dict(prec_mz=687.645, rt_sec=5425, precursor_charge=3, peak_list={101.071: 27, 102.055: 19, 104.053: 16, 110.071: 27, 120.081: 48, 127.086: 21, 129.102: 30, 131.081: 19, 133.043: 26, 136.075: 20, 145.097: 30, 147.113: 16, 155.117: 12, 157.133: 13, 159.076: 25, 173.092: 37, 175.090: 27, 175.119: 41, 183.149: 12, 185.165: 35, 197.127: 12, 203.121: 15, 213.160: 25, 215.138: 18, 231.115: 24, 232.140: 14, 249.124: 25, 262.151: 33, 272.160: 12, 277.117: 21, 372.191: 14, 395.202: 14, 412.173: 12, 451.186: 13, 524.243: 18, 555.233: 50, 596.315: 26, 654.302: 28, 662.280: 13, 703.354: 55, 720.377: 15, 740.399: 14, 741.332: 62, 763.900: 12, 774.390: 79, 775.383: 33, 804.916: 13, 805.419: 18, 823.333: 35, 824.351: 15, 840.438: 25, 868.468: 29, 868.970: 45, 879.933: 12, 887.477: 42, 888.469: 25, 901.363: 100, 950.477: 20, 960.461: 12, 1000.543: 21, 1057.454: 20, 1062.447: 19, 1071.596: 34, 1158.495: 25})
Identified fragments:
101.071: immonium Q
102.055: immonium E
131.081: a2+
133.043: immonium C(cam)
136.075: immonium Y
159.076: b2+
175.119: y1+
232.140: y2+
272.160: b3+
395.202: y3+
451.186: y7++
555.233: y4+
654.302: y5+
662.280: b6+
741.332: y6+
901.363: y7+
1057.454: y9+
1158.495: y10+
First choice: SALTC(+57.02)EIQTGVC(+57.02)SVC(+57.02)YGR
Chance of being right: 99%
Mods: carbamidomethylation on C5, carbamidomethylation on C12 and carbamidomethylation on C15 | Elemental formula: C83H137N25O30S3 | Calculated monoisotopic mass: 2059.9125 Da | Cleavages seen: 12 of 17 | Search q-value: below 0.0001 | Stretches of unproven order: S1-A2, T4-E6, I7-Q8, G10-V11

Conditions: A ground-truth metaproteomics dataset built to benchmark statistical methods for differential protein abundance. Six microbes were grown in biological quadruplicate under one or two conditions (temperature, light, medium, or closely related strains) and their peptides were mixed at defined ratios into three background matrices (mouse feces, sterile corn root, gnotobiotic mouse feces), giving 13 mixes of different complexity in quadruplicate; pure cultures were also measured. The enzyme used for digestion was trypsin. The mass spectrometer used was Orbitrap Exploris 480, with HCD as the fragmentation method.